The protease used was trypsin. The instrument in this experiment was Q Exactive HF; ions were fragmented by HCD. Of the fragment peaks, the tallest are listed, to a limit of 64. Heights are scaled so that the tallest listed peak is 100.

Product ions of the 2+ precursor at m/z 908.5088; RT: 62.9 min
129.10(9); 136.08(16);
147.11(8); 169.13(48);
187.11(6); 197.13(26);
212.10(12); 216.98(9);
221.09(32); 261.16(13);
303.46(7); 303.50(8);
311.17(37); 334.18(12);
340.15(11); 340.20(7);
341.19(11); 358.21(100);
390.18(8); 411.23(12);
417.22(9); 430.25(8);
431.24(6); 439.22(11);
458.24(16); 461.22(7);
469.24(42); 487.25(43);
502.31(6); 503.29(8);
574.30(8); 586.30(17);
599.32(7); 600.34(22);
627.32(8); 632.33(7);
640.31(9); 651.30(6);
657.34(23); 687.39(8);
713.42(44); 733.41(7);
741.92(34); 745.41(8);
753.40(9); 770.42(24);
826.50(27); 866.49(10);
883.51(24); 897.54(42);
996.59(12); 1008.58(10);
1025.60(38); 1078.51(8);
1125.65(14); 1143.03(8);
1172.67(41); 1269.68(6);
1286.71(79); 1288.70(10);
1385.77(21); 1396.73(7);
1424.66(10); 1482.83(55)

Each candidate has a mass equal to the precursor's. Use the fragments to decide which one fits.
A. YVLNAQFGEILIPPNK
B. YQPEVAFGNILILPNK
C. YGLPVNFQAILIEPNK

Choice C (YGLPVNFQAILIEPNK). The matched b and y ions number 3 for A, 3 for B and 17 for C.

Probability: 99%
Fragment annotation:
mz,ion
129.10,y1-H2O
136.08,immonium Y
147.11,y1
169.13,internal PV-CO
197.13,internal PV
212.10,internal PN
221.09,b2
261.16,y2
311.17,internal PVN
334.18,b3
340.20,y3-H2O
341.19,y3-NH3
358.21,y3
431.24,b4
458.24,internal PVNF
461.22,internal NFQA
469.24,y4-H2O
487.25,y4
586.30,internal PVNFQ
600.34,y5
627.32,b6-NH3
657.34,internal PVNFQA
713.42,y6
733.41,y13-NH3 2+
741.92,y13 2+
826.50,y7
897.54,y8
1008.58,y9-NH3
1025.60,y9
1172.67,y10
1269.68,y11-NH3
1286.71,y11
1385.77,y12
1482.83,y13